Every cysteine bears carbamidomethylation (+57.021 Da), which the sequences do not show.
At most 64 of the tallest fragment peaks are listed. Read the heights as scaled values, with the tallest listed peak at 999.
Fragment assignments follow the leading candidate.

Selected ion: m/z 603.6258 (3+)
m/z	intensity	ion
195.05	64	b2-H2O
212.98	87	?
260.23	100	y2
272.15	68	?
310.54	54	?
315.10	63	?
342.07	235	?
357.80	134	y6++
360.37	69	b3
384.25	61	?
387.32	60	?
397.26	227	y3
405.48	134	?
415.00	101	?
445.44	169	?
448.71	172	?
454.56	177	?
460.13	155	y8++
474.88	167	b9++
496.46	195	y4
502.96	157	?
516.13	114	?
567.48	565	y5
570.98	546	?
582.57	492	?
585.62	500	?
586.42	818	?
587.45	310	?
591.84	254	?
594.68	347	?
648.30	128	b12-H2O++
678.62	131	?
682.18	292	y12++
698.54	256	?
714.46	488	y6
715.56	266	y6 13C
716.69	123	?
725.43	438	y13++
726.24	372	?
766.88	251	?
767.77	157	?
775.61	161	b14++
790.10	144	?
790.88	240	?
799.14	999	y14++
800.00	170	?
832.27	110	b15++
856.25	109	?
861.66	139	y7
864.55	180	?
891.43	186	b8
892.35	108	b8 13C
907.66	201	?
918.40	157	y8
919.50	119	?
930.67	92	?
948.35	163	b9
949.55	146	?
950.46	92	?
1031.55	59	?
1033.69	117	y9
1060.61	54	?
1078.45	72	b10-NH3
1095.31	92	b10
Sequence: [Delta:H(2)C(2)]-VSM[Oxidation]SSQNDGFFAVHLK
Certainty: 85%
Mods: an acetaldehyde adduct on the N-terminus and oxidation on M3
Monoisotopic mass: 1807.8563 Da
Precursor error: -0.4 ppm
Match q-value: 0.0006
Protein match: Unconventional myosin-Ib (MYO1B, O43795)
Location: 1037-1052
Protein's organism: Homo sapiens
Neutral mass: 1807.856 Da

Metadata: Organism of origin: Homo sapiens. Recorded for this sample: strain: MCF-7; material: cells; extract: immunoprecipitate, in-gel trypsin digest. Peptides were generated by digestion with trypsin. The fragment scans are low resolution (about ±0.5 m/z).